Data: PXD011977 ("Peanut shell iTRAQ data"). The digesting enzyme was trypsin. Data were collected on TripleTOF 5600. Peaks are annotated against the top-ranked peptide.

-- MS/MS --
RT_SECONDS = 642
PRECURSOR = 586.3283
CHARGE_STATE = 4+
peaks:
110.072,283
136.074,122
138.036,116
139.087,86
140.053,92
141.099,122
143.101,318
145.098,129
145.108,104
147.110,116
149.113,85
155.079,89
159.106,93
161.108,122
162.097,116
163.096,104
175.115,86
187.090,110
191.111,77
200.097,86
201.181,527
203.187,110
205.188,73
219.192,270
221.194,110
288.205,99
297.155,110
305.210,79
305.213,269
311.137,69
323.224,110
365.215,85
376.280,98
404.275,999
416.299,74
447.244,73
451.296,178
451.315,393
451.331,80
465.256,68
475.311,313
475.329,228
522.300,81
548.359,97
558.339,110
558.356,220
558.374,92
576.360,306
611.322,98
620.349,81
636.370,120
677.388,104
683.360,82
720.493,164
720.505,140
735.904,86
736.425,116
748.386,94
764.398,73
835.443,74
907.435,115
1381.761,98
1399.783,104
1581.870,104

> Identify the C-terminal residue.
It is lysine (K).

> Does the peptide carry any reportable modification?
The answer is yes: an iTRAQ 8-plex tag on the N-terminus and an iTRAQ 8-plex tag on K16.

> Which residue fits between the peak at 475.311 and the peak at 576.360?
The interval measures 101.049 and matches threonine (T), residue mass 101.048.

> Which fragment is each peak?
H immonium at 110.07, internal PAQ at 297.16, whole tag at 305.21, a1 at 376.28, b1 at 404.28, y1 at 451.32, b2 at 475.31, y6²⁺ at 522.30, a3 at 548.36, b3-H2O at 558.36, b3 at 576.36, y8²⁺ at 636.37, y3 at 720.51, y10²⁺ at 735.90, y12²⁺ at 835.44, y9-H2O at 1381.76, y9 at 1399.78, y11-NH3 at 1581.87

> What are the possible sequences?
[iTRAQ8plex]-VATPAQAQEVHADLRK[iTRAQ8plex]
Match probability: 99%

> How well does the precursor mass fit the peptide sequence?
Error in ppm: -20.7 (calculated m/z 586.3405).

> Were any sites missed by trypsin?
Yes, 1; the enzyme did not cut after R15.